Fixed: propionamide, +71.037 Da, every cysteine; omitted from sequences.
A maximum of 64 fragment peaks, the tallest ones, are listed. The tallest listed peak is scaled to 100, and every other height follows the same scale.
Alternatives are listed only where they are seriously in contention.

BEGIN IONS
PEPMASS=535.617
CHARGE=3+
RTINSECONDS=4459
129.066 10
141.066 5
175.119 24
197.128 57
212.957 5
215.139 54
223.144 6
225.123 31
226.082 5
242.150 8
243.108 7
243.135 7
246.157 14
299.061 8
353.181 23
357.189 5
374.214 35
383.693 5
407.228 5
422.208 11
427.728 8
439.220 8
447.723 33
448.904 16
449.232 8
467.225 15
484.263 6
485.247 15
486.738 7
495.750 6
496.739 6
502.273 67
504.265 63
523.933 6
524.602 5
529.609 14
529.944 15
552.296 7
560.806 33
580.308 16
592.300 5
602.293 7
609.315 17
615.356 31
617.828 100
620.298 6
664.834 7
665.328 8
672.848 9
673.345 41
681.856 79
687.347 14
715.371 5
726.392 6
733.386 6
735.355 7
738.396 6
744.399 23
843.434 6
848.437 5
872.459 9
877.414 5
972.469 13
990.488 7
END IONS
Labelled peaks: y1 +R 175.119; y2 +A 246.157; y3 +Q 374.214; y4 +Q 502.273; y5 +L 615.356; y6^2+ +E[+21.9819] 383.693; y7^2+ +Q 447.723; y8^2+ +I 504.265; y9^2+ +L 560.806; y10^2+ +N 617.828; y11^2+ +Q 681.856; y12^2+ +L 738.396; b2 +EL 243.135; b8 990.488; y3-NH3 357.189; y4-H2O 484.263; y4-NH3 485.247; y7-NH3 877.414; y8-NH3^2+ 495.750; y9-NH3^2+ 552.296; y10-NH3^2+ 609.315; y11-H2O^2+ 672.848; y11-NH3^2+ 673.345; b2-H2O 225.123; b3-H2O 353.181; b4-H2O 467.225; b5-H2O 580.308; b8-H2O 972.469; a2 215.139; p-H2O^3+ 529.609; p-NH3^3+ 529.944; internal-LQ 242.150; internal-QN 243.108
Match: ELQNLIQELQQAR + a sodium ion in place of a proton (+21.982 Da) (site open)
Confidence: high, 90%
Organism: Bos taurus
Neutral mass: 1603.829 Da

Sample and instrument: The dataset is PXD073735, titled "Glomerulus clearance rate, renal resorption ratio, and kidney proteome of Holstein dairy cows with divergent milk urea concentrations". Material from Bos taurus was analysed. Sample details: strain: German Holstein; material: kidney cortex and medulla; medium: total mixed ration, 15% crude protein. The digestion used trypsin. Instrument for these spectra: Q Exactive HF.